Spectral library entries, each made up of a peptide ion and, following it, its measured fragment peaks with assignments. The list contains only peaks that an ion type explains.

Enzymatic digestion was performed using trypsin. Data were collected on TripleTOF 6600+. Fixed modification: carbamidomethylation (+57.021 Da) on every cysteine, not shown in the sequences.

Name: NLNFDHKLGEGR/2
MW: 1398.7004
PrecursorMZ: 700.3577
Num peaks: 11
200.1395 2 a2
232.1426 4 y2
418.2033 2 y4
529.7802 2 y9^2
604.2708 2 b5
659.3884 2 y6
691.3536 3 prec-H2O^2
691.8489 10 prec-NH3^2
1058.5416 2 y9
1172.5969 6 y10
1399.7167 100 prec
Est. probability: 99%

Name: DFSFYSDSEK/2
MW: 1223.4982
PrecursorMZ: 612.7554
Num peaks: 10
120.0793 14 Imm-F
136.0763 14 Imm-Y
235.1062 47 a2
263.0992 42 b2
332.1256 14 b3-H2O
478.2112 14 y4
565.2484 28 y5
728.3007 71 y6
875.3917 14 y7
962.4043 100 y8
Est. probability: 99%

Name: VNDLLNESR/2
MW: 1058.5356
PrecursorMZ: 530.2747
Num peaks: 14
175.1172 8 y1
197.0917 8 b2-NH3
214.1204 20 b2
227.1743 8 LL internal
329.1418 33 b3
391.2011 12 y3
505.2386 64 y4
555.3217 8 b5
601.2877 8 y5-NH3
618.3176 100 y5
731.4089 28 y6
846.4338 76 y7
943.4655 8 y8-NH3
960.4686 24 y8
Est. probability: 99%